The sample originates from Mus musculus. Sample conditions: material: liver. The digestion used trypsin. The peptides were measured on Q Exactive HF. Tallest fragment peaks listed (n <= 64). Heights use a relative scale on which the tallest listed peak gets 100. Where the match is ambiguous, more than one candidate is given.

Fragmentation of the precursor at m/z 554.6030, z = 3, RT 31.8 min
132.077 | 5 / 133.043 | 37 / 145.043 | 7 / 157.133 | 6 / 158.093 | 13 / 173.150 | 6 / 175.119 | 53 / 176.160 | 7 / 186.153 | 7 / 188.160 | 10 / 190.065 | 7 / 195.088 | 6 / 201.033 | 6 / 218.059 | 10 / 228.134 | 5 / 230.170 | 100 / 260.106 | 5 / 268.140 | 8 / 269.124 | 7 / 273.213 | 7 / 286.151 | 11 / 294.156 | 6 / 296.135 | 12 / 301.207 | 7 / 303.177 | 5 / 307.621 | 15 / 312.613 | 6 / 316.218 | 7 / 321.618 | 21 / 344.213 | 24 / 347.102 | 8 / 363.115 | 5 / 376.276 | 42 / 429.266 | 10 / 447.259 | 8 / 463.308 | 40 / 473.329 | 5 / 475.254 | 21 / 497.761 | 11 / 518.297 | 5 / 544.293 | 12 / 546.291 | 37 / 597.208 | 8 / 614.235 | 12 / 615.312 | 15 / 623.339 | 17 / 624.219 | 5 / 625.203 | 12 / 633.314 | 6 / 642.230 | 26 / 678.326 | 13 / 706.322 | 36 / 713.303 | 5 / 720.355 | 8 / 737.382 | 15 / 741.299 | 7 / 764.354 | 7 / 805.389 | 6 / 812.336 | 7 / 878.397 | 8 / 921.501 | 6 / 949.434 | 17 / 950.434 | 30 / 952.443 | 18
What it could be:
1. C(+57.02)GETGHVAINC(+57.02)SK(+229.16): 99%
Modifications: carbamidomethylation on C1, carbamidomethylation on C11 and a TMT 6/10/11-plex tag on K13
Calculated monoisotopic mass: 1660.7864 Da
Mass error: +0.5 ppm
Protein: CCHC-type zinc finger nucleic acid binding protein (Cnbp, P53996)
Measured neutral mass: 1660.787 Da
Residues the ladder does not order: C1-G2, T4-H6
Ions assigned: 133.043 is a1, 190.065 is a2, 218.059 is b2, 230.170 is cleaved tag, 294.156 is int GHV, 296.135 is int TGH, 312.613 is b6-H2O++, 321.618 is b6++, 347.102 is b3, 376.276 is y1, 463.308 is y2, 614.235 is a6, 623.339 is y3, 624.219 is b6-H2O, 642.230 is b6, 713.303 is a7, 720.355 is y4-NH3, 737.382 is y4, 741.299 is b7, 812.336 is b8, 921.501 is y6